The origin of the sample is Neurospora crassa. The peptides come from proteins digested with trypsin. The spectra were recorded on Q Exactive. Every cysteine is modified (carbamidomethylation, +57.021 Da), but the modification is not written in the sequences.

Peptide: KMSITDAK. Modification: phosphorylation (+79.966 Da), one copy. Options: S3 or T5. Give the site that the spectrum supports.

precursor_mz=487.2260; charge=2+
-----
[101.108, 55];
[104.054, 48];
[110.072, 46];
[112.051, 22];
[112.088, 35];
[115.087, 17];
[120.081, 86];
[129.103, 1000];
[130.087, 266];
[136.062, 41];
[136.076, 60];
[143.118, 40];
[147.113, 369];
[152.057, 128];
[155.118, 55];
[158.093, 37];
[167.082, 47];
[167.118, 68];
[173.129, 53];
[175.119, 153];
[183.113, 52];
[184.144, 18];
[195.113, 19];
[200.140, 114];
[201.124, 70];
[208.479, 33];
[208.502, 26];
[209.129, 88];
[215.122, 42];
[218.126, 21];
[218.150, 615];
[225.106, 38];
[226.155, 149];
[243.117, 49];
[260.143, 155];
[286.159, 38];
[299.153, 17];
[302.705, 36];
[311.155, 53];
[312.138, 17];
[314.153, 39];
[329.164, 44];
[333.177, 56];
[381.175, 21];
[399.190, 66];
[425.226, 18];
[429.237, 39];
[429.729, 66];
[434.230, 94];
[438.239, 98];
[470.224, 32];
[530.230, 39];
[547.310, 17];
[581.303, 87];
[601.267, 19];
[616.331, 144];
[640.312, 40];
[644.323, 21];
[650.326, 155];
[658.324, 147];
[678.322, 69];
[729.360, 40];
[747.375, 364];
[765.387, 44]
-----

Supporting ion data: y4 at 434.230 and y5 at 547.310. Fit: S3, not T5. The position is S3, as in KMS[Phospho]ITDAK.

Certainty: firm, 99%
Identified fragments:
- a1, 101.108
- immonium M, 104.054
- y1-H2O, 129.103
- y1-NH3, 130.087
- y1, 147.113
- y2-H2O, 200.140
- y2-NH3, 201.124
- y2, 218.150
- b2-NH3, 243.117
- b2, 260.143
- b5-H2O^2+, 312.138
- b3-H3PO4, 329.164
- y3, 333.177
- y4, 434.230
- precursor-H3PO4^2+, 438.239
- y5, 547.310
- y6-H3PO4, 616.331
- b6-H3PO4, 658.324
- b7-H3PO4, 729.360
- y7-H3PO4, 747.375